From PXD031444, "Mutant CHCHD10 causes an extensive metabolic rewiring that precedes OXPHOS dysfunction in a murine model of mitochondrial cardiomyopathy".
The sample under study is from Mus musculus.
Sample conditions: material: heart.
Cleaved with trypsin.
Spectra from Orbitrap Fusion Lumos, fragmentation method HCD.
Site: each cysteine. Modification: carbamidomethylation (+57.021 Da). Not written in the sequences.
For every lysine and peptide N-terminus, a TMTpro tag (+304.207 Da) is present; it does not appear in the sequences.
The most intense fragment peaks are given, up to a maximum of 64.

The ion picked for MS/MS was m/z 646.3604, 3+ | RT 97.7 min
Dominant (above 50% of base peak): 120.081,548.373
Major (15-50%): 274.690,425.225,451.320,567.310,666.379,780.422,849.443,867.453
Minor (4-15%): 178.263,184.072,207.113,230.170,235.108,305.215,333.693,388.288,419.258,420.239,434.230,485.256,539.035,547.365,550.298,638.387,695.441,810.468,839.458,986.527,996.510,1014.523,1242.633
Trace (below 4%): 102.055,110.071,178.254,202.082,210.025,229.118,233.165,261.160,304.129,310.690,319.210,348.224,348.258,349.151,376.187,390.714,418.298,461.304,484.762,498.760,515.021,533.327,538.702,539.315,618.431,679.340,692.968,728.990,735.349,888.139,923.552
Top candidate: DFVNSFIDFPK (99%)
PTMs: only the fixed ones | Calculated mass: 1936.0591 Da | Precursor mass error: +0.1 ppm | Intensity explained: 78% | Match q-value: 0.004 | Protein: Enoyl-CoA delta isomerase 2 (Eci2, Q9WUR2) | Order not fixed by the main ion series: none
Assigned peaks:
| m/z | ion |
|---|---|
| 120.081 | imm. F |
| 184.072 | internal NS-H2O |
| 202.082 | internal NS |
| 207.113 | internal SF-CO |
| 229.118 | internal ID |
| 233.165 | internal FI-CO |
| 235.108 | internal SF |
| 261.160 | internal FI |
| 274.690 | y2^2+ |
| 305.215 | cleaved tag |
| 348.224 | y3^2+ |
| 349.151 | internal NSF |
| 376.187 | internal FID |
| 420.239 | b1 |
| 451.320 | y1 |
| 539.315 | a2 |
| 548.373 | y2 |
| 567.310 | b2 |
| 638.387 | a3 |
| 666.379 | b3 |
| 695.441 | y3 |
| 780.422 | b4 |
| 810.468 | y4 |
| 839.458 | a5 |
| 849.443 | b5-H2O |
| 867.453 | b5 |
| 923.552 | y5 |
| 986.527 | a6 |
| 996.510 | b6-H2O |
| 1014.523 | b6 |
| 1242.633 | b8 |